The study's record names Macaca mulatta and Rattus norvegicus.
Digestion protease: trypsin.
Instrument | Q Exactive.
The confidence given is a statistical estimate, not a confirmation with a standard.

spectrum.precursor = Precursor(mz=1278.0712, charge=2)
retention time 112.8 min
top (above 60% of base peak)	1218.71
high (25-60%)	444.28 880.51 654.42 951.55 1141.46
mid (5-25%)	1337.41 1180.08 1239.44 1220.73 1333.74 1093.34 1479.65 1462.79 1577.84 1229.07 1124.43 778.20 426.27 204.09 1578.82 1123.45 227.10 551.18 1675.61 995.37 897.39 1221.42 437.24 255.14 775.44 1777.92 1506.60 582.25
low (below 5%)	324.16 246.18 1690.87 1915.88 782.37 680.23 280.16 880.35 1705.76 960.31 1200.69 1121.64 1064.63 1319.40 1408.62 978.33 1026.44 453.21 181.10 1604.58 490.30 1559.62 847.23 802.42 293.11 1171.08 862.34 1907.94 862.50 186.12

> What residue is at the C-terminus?
Lysine, symbol K.

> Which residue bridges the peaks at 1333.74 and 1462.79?
That is a gap of 129.05, so it matches glutamate (E) (residue mass 129.04).

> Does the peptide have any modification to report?
Yes, it is modified: phosphorylation on S3 and phosphorylation on S4.

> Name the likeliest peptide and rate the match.
KGS[Phospho]S[Phospho]EESLDEDPGLAPEPLPTVK, 90%

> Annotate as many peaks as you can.
| m/z | ion |
|---|---|
| 186.12 | b2 |
| 227.10 | int(PE) |
| 246.18 | y2 |
| 255.14 | b3-H3PO4 |
| 426.27 | y4-H2O |
| 437.24 | int(PEPL) |
| 444.28 | y4 |
| 551.18 | b5-H3PO4 |
| 654.42 | y6 |
| 680.23 | b6-H3PO4 |
| 778.20 | b6 |
| 847.23 | b7-H2O |
| 862.50 | y8-H2O |
| 880.35 | b8-H3PO4 |
| 880.51 | y8 |
| 951.55 | y9 |
| 960.31 | b8-H2O |
| 978.33 | b8 |
| 995.37 | b9-H3PO4 |
| 1064.63 | y10 |
| 1093.34 | b9 |
| 1121.64 | y11 |
| 1200.69 | y12-H2O |
| 1218.71 | y12 |
| 1229.07 | precursor-H3PO4++ |
| 1239.44 | b11-H3PO4 |
| 1319.40 | b11-H2O |
| 1333.74 | y13 |
| 1337.41 | b11 |
| 1462.79 | y14 |
| 1506.60 | b14-H3PO4 |
| 1604.58 | b14 |
| 1675.61 | b15 |
| 1690.87 | y16 |
| 1777.92 | y17 |

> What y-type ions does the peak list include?
y2, y4, y6, y8, y9, y10, y11, y12, y13, y14, y16 and y17.

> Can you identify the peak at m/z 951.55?
The signal at m/z 951.55 corresponds to y9, namely the last 9 residues (APEPLPTVK), charge 1+.

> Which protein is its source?
Ankyrin 2 (ANK2, F7H4E8, Macaca mulatta), residues 1726 to 1748 (other genes whose proteins hold it: 1).